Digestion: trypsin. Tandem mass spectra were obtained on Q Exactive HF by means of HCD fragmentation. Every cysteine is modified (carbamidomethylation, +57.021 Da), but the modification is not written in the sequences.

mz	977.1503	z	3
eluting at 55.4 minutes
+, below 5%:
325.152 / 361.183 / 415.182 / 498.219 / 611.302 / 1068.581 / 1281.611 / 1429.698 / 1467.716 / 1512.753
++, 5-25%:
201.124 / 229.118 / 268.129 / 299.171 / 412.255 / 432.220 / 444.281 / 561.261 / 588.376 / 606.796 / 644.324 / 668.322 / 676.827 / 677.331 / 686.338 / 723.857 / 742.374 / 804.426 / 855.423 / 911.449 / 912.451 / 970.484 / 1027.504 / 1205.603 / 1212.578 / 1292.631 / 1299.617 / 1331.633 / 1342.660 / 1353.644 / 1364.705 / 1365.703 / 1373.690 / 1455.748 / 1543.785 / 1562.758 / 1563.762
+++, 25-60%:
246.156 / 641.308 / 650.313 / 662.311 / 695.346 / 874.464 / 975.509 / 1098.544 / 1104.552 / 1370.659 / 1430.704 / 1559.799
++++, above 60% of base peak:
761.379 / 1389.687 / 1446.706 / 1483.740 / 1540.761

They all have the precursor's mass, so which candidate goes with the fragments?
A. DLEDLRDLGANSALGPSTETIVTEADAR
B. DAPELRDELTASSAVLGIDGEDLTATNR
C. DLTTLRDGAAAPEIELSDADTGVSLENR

Best fit: A

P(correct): 99%
Ion assignments: 1446.706 is y14+, 1389.687 is y13+, 1483.740 is b14+, 761.379 is y7+, 1540.761 is b15+, 975.509 is y9+, 1370.659 is b13+, 662.311 is y6+, 246.156 is y2+, 1104.552 is y10+, 874.464 is y8+, 641.308 is b12-H2O++, 695.346 is y13++, 1098.544 is b10+, 650.313 is b12++, 1559.799 is y15+, 1205.603 is y11+, 970.484 is b8+, 201.124 is a2+, 561.261 is y5+, 1455.748 is a14+, 1212.578 is b11+, 686.338 is y13-H2O++, 723.857 is y14++, 432.220 is y4+, 1299.617 is b12+, 1342.660 is b26++, 677.331 is b13-H2O++ M+1, 1027.504 is b9+, 1292.631 is y12+, 742.374 is b6+, 676.827 is b13-H2O++, 606.796 is b11++, 229.118 is b2+, 1281.611 is b12-H2O+, 415.182 is PSTE internal, 361.183 is y3+